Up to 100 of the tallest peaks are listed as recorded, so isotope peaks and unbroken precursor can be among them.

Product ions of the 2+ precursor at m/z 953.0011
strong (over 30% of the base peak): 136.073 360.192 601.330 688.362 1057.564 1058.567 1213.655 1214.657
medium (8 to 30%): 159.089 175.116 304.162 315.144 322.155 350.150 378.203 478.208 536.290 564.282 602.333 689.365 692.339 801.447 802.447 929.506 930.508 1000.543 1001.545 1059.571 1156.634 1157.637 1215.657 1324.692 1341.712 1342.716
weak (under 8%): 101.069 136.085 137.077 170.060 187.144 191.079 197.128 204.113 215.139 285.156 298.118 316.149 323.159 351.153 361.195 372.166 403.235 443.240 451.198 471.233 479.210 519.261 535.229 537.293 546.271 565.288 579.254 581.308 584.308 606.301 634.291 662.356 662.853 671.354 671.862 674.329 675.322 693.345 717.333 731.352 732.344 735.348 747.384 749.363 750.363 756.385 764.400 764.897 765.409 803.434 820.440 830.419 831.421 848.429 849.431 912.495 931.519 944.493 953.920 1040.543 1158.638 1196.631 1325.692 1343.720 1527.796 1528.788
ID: LTYWQGVGAQLSPTVER
Conf.: 99%
Mods: none
Molecular formula: C86H133N23O26
Theoretical neutral mass: 1903.9792 Da
Explained intensity: 86%
Backbone bonds with an ion: 12 of 16
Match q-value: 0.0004
From protein: Small ribosomal subunit protein bS16 (rpsP, Q2SY01)
Location: 56-72
Taxon: Burkholderia thailandensis
Order not fixed by the main ion series: L1-T2, P13-V15, E16-R17
Peak annotations:
mz,ion
304.162,y(2) +ER
601.330,y(5) +PTV
688.362,y(6) +S
801.447,y(7) +L
929.506,y(8) +Q
1000.543,y(9) +A
1057.564,y(10) +G
1156.634,y(11) +V
1213.655,y(12) +G
1341.712,y(13) +Q
671.354,y(13)^2+
1527.796,y(14) +W
764.400,y(14)^2+
215.139,b(2) +LT
378.203,b(3) +Y
564.282,b(4) +W
692.339,b(5) +Q
749.363,b(6) +G
848.429,b(7) +V
584.308,y(5)-NH3
1040.543,y(10)-NH3
1196.631,y(12)-NH3
1324.692,y(13)-NH3
662.356,y(13)-H2O^2+
197.128,b(2)-H2O
360.192,b(3)-H2O
546.271,b(4)-H2O
674.329,b(5)-H2O
731.352,b(6)-H2O
830.419,b(7)-H2O
187.144,a(2)
536.290,a(4)
820.440,a(7)
944.493,precursor-NH3^2+
285.156,internal QGV
315.144,internal WQ
322.155,internal YW-CO
350.150,internal YW
372.166,internal WQG
451.198,internal TYW
471.233,internal WQGV
478.208,internal YWQ
535.229,internal YWQG
579.254,internal TYWQ
316.149,internal WQ isotope
323.159,internal YW-CO isotope
351.153,internal YW isotope
361.195,b(3)-H2O isotope
479.210,internal YWQ isotope
537.293,a(4) isotope
565.288,b(4) isotope
602.333,y(5) isotope
662.853,y(13)-H2O^2+ isotope
671.862,y(13)^2+ isotope
689.365,y(6) isotope
693.345,b(5) isotope
750.363,b(6) isotope
764.897,y(14)^2+ isotope
802.447,y(7) isotope
831.421,b(7)-H2O isotope
849.431,b(7) isotope
930.508,y(8) isotope
931.519,y(8) 2nd isotope
1001.545,y(9) isotope
1058.567,y(10) isotope
1059.571,y(10) 2nd isotope
1157.637,y(11) isotope
1158.638,y(11) 2nd isotope
1214.657,y(12) isotope
1215.657,y(12) 2nd isotope
1325.692,y(13)-NH3 isotope
1342.716,y(13) isotope
1343.720,y(13) 2nd isotope
1528.788,y(14) isotope

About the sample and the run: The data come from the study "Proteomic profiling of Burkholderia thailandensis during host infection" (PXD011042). Species in the dataset: Homo sapiens and Burkholderia thailandensis. The enzyme used for digestion was trypsin. Instrument | Q Exactive.